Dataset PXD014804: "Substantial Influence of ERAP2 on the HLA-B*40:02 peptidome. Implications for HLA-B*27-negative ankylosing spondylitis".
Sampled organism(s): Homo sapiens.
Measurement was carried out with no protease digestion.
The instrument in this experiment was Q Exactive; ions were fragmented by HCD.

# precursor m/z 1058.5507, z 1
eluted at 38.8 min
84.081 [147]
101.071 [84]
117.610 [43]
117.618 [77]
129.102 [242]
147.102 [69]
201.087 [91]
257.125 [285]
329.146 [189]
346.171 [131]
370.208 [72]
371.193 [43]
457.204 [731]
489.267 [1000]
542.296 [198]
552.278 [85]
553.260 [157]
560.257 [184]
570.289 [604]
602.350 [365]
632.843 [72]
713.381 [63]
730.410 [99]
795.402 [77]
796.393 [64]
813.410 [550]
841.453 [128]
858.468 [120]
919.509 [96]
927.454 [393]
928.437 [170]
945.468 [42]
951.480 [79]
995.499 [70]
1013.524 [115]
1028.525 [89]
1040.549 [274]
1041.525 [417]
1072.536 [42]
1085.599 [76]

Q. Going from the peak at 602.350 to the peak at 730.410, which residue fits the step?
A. The distance between the peaks is 128.060, which fits the residue mass of glutamine (Q), 128.059.

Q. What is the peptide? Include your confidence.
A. AEQQIKDNL
Certainty: 0.99

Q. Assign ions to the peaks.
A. immonium K-NH3 at 84.081; immonium Q at 101.071; b2 at 201.087; internal QQ at 257.125; b3 at 329.146; internal QQI at 370.208; b4 at 457.204; y4 at 489.267; a5 at 542.296; b5-H2O at 552.278; b5-NH3 at 553.260; b5 at 570.289; y5 at 602.350; y6-NH3 at 713.381; y6 at 730.410; b7-H2O at 795.402; b7 at 813.410; y7 at 858.468; b8 at 927.454; prec-NH3 at 1041.525

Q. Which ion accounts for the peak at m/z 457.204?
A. The ion b4 accounts for m/z 457.204: the first 4 residues (AEQQ), charge 1+.

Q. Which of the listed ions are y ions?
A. y4, y5, y6 and y7.

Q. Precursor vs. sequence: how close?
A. Calculated m/z 1058.5477 implies an error of +2.9 ppm.

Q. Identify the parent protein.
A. Nuclear receptor coactivator 4 (NCOA4, Q13772), residues 37 to 45.